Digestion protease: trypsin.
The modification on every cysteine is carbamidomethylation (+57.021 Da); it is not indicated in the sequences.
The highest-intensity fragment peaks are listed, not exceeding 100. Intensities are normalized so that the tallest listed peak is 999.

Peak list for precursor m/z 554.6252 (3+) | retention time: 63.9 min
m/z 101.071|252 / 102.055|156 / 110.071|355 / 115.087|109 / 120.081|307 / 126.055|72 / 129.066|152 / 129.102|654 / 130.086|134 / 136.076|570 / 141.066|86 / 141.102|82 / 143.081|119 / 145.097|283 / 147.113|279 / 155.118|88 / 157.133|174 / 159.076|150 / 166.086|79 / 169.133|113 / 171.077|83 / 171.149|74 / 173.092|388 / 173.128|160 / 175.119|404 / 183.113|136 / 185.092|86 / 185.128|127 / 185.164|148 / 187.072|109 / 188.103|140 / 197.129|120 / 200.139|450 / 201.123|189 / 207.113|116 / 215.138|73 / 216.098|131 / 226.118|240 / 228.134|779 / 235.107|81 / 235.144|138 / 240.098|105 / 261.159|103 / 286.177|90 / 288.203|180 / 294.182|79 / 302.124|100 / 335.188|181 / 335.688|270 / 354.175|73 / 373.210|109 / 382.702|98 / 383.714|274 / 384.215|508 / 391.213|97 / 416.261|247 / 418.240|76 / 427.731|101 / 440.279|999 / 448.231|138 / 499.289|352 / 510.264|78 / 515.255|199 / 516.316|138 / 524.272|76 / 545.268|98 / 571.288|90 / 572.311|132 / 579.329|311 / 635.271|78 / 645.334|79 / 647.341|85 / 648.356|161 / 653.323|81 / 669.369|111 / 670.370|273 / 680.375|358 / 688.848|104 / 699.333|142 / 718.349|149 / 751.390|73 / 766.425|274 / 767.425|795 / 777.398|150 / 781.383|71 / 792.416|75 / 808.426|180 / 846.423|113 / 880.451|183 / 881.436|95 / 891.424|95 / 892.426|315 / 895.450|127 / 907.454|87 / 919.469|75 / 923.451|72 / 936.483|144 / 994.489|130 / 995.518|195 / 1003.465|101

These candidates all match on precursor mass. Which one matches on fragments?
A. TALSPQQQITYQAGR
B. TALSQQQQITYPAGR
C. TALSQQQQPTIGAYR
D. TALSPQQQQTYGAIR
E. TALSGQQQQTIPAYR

D (TALSPQQQQTYGAIR).

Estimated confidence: almost certain, 99%
Peak identities:
175.12 → y1
288.20 → y2
416.26 → y4
579.33 → y5
680.38 → y6
808.43 → y7
936.48 → y8
645.33 → y11++
688.85 → y12++
173.09 → b2
286.18 → b3
373.21 → b4
919.47 → y8-NH3
524.27 → y9-NH3++
145.10 → a2
101.07 → imm Q
136.08 → imm Y